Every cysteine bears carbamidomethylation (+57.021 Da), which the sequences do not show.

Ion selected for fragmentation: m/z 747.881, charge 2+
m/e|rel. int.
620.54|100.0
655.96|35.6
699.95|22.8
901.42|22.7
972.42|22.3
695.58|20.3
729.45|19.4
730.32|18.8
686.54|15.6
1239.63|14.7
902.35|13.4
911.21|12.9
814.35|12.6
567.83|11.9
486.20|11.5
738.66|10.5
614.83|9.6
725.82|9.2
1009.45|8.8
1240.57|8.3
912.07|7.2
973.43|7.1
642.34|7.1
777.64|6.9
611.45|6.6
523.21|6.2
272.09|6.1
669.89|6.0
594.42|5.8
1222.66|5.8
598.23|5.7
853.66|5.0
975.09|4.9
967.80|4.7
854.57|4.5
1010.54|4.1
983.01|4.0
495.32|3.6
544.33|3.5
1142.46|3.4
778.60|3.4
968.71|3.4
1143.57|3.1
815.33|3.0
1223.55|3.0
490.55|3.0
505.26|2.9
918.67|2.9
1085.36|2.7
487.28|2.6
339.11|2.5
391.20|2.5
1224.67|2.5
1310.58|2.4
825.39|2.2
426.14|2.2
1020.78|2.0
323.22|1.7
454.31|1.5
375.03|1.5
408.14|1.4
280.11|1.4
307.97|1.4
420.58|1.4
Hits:
- SPAPGLASGDRPPSVS 99%
Molecular formula: C63H103N19O23
Explained intensity: 61%
Protein match: Nuclear receptor corepressor 2 (NCOR2, Q9Y618)
Position in protein: 2413-2428
Order not shown by the fragments: S1-P2, G5-L6, G9-D10, P12-S16
Identified fragments: 620.54 is y13++, 655.96 is y14++, 901.42 is y9+, 972.42 is y10+, 695.58 is b15++ or y15-H2O++, 1239.63 is y13+, 902.35 is y9+ 13C, 814.35 is y8+, 486.20 is y5+, 738.66 is prec-H2O++, 1009.45 is b11+, 1240.57 is y13+ 13C, 973.43 is y10+ 13C, 642.34 is y6+, 523.21 is b6+, 594.42 is b7+, 1222.66 is y13-NH3+, 1010.54 is b11+ 13C, 495.32 is a6+, 1142.46 is y12+, 1143.57 is y12+ 13C, 815.33 is y8+ 13C, 1223.55 is y13-NH3+ 13C, 505.26 is b6-H2O+, 487.28 is y5+ 13C, 1310.58 is y14+, 825.39 is a10+

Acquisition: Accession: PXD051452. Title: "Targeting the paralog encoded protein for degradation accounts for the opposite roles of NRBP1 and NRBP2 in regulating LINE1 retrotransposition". The sample was obtained from Homo sapiens. The study asks how the paralogous pseudokinases NRBP1 and NRBP2 regulate LINE1 retrotransposition. Endogenous NRBP1/2 was immunoprecipitated from MCF-7 cells with an antibody recognising both proteins and compared with a normal rabbit IgG control, in three replicates, to define the interactome. Sample conditions: strain: MCF-7; material: cells; extract: immunoprecipitate, in-gel trypsin digest. The protease used was trypsin. MS2 resolution: low (0.5 m/z tolerance).